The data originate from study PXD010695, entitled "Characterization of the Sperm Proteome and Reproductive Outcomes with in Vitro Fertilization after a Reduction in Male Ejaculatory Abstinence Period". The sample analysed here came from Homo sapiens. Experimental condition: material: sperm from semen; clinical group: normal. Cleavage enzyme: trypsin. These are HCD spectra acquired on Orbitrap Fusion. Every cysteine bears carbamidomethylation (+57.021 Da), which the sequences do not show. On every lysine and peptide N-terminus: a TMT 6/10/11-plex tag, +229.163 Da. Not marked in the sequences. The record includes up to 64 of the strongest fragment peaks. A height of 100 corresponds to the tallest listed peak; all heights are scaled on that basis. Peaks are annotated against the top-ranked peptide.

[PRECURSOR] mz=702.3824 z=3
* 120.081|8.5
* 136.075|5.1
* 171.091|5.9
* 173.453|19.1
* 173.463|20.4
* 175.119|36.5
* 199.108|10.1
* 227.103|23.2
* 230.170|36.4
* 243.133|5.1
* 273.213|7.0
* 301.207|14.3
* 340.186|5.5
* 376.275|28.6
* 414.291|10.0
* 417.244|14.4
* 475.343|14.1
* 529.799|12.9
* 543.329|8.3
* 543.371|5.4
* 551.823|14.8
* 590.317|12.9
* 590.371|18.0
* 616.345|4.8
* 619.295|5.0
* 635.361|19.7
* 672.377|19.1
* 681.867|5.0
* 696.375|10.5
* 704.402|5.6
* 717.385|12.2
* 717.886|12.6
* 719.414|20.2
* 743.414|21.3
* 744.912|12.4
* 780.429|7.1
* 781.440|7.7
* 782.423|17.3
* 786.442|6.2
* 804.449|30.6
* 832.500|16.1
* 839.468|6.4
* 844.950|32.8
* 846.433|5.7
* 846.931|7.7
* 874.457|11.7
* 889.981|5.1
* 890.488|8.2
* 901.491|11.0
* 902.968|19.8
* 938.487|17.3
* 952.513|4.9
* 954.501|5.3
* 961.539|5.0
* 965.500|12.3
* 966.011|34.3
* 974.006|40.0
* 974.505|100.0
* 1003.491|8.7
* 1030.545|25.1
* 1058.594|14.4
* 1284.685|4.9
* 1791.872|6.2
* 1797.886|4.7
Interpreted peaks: y1 (175.12) | y3 (417.24) | y7++ (551.82) | y8++ (616.35) | y9++ (681.87) | y10++ (717.39) | y12++ (846.43) | y13++ (902.97) | b1 (301.21) | b2 (414.29) | b3 (543.33) | b4 (672.38) | b5 (743.41) | b6 (874.46) | b7 (1003.49) | b9++ (744.91) | b10++ (780.43) | b11++ (844.95) | b12++ (901.49) | b13++ (966.01) | a1 (273.21) | prec-H2O+++ (696.38) | intact tag (230.17) | y10++ isotope (717.89) | y12++ isotope (846.93)
ID: ALEEAMEQKAELER, high, 99%
Modifications: only the fixed ones
Chemical formula: C84[13C]8H155N21[15N]2O30S
Calculated monoisotopic mass: 2104.1240 Da
Intensity explained: 39%
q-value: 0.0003
Protein match: Myosin-9 (MYH9, P35579)
Protein's organism: Homo sapiens
Order taken from the database: Q8-K9